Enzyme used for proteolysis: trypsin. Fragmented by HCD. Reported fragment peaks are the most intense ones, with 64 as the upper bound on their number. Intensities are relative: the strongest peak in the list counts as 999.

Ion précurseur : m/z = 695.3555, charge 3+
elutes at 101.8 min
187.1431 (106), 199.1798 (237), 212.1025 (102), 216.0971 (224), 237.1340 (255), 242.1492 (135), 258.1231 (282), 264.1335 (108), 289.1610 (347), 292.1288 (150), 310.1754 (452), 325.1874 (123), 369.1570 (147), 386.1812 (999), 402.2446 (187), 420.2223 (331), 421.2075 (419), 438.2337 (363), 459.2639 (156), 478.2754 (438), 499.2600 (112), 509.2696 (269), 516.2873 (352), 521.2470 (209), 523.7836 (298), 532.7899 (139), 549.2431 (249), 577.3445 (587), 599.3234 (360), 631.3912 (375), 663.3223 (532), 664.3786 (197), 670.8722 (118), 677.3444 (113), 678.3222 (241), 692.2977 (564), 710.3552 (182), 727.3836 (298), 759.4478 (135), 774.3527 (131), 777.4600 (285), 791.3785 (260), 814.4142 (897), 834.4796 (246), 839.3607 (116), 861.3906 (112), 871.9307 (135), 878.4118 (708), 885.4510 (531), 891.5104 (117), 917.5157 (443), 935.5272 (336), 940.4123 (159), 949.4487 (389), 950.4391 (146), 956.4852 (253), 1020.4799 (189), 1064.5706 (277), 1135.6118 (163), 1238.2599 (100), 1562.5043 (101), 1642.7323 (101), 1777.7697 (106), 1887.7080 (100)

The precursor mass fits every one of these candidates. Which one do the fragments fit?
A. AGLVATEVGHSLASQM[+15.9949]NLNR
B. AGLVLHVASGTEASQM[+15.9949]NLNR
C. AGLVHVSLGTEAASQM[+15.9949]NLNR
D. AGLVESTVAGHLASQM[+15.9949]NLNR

Answer: C

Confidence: 0.99
Annotated peaks: internal-SQ 216.0971, internal-VH 237.1340, b3 242.1492, y2 289.1610, y3 402.2446, b10-H2O^2 459.2639, b5 478.2754, y4-NH3 499.2600, y4 516.2873, b11-H2O^2 523.7836, b11^2 532.7899, b6 577.3445, y5-CH4SO 599.3234, y5 663.3223, b7 664.3786, y6-CH4SO 727.3836, b8-H2O 759.4478, y6-NH3 774.3527, b8 777.4600, y6 791.3785, y7-CH4SO 814.4142, b9 834.4796, y7-NH3 861.3906, y7 878.4118, y8-CH4SO 885.4510, b10-H2O 917.5157, b10 935.5272, y8 949.4487, y9-CH4SO 956.4852, y9 1020.4799, b11 1064.5706, b12 1135.6118